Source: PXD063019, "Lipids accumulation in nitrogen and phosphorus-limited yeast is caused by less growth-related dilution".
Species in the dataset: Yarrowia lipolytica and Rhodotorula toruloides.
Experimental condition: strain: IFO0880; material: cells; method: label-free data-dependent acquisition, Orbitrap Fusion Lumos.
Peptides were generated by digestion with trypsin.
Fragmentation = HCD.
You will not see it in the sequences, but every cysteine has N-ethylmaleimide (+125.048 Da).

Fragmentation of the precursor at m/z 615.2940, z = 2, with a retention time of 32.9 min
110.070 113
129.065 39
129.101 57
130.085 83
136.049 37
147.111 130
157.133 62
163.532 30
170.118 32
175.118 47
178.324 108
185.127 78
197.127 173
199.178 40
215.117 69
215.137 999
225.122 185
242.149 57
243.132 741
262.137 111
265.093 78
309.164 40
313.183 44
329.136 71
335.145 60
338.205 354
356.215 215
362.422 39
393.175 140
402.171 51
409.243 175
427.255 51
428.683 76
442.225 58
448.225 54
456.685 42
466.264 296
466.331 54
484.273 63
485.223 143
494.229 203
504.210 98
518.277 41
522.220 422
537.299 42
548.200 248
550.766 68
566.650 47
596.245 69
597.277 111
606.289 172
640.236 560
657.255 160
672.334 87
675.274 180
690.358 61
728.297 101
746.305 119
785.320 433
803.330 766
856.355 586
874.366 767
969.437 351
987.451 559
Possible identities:
* ELLAGAH[Oxidation]EMDK (75%)
* ELLAGAHEM[Oxidation]DK (25%)
Precursor neutral mass: 1228.573 Da
Peaks accounted for (best match):
m/z 215.137: a2
m/z 874.366: y8
m/z 803.330: y7
m/z 243.132: b2
m/z 856.355: y8-H2O
m/z 987.451: y9
m/z 785.320: y7-H2O
m/z 522.220: y4
m/z 338.205: b3-H2O
m/z 969.437: y9-H2O
m/z 466.264: b5-H2O
m/z 356.215: b3
m/z 494.229: y9²⁺
m/z 225.122: b2-H2O
m/z 675.274: y5
m/z 409.243: b4-H2O
m/z 606.289: parent-H2O²⁺
m/z 657.255: y5-H2O
m/z 485.223: y9-H2O²⁺
m/z 393.175: y3
m/z 147.111: y1
m/z 746.305: y6
m/z 110.070: imm. H
m/z 262.137: y2
m/z 728.297: y6-H2O
m/z 504.210: y4-H2O
m/z 130.085: y1-NH3
m/z 185.127: LA internal
m/z 428.683: y8-H2O²⁺
m/z 329.136: y5-H2O²⁺
m/z 550.766: y10²⁺
m/z 484.273: b5
m/z 157.133: LA-CO internal
m/z 690.358: b7-H2O
m/z 129.101: y1-H2O
m/z 242.149: LAG internal
m/z 427.255: b4
m/z 402.171: y7²⁺
m/z 313.183: LAGA internal
m/z 537.299: b6-H2O
m/z 129.065: AG internal